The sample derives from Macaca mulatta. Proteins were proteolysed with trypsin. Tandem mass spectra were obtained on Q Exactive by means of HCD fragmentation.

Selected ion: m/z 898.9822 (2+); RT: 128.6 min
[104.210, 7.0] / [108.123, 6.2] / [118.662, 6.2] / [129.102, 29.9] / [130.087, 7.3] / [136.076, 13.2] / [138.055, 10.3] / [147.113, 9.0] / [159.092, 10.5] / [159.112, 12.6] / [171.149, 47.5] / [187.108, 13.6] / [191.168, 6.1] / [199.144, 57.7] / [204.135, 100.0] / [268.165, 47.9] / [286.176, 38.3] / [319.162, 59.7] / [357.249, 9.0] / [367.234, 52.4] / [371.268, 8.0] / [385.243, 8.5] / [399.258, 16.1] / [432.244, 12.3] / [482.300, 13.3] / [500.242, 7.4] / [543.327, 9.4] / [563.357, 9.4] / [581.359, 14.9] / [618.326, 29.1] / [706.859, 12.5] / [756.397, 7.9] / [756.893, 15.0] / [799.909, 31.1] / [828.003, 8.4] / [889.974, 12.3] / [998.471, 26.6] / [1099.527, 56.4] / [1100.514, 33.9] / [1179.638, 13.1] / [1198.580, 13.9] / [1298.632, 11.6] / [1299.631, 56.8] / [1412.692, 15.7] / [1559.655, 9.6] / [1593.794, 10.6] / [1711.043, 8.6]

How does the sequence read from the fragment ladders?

The 2+ precursor at m/z 898.9822 corresponds to a neutral mass of 1795.950 Da.

In the y series, reading runs from the C-terminus and begins at water plus a proton (19.018):
y1 147.113: +128.095 = K
y2 204.135: +57.022 = G
y3 319.162: +115.027 = maybe D
y4 432.244: +113.082 = L/I
y5 618.326: +186.082 = W
y 998.471: +380.145 = residues left unassigned
y 1099.527: +101.056 = T
y 1198.580: +99.053 = V
y 1299.631: +101.051 = T
The last y ion falls 497.33 short of MH+, which corresponds to residues left unassigned

Take a proton (1.007) as the start and read the b series from the N-terminus:
b2 199.144: +198.137 = maybe V + V
b3 286.176: +87.032 = S
b4 385.243: +99.067 = V
b 1179.638: +794.395 = residues left unassigned

Given the precursor mass, the b ion at 385.243 and the y ion at 1299.631 break bonds that are 113.09 apart: L/I

So far the sequence reads {198.137}SVLTVT{380.145}WL{115.027}GK, with masses in place of the unread parts. L stands for leucine or isoleucine, which have the same mass.

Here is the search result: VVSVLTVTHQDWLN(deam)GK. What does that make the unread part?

Gap 198.137 -> VV (198.137)
Gap 380.145 -> HQD (380.144)
Gap 115.027 -> N(deam) (115.027)
The peptide's calculated mass is 1795.947 Da.

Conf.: very strong, 99%
Peak labels:
y(1): 147.113
y(2): 204.135
y(3): 319.162
y(4): 432.244
y(5): 618.326
y(8): 998.471
y(9): 1099.527
y(10): 1198.580
y(11): 1299.631
y(12)^2: 706.859
y(13)^2: 756.397
y(14)^2: 799.909
b(2): 199.144
b(3): 286.176
b(4): 385.243
b(11): 1179.638
y(1)-H2O: 129.102
y(1)-NH3: 130.087
y(2)-NH3: 187.108
b(3)-H2O: 268.165
b(4)-H2O: 367.234
b(6)-H2O: 581.359
a(2): 171.149
a(4): 357.249
p-H2O^2: 889.974
int VSVL: 399.258
imm. W: 159.092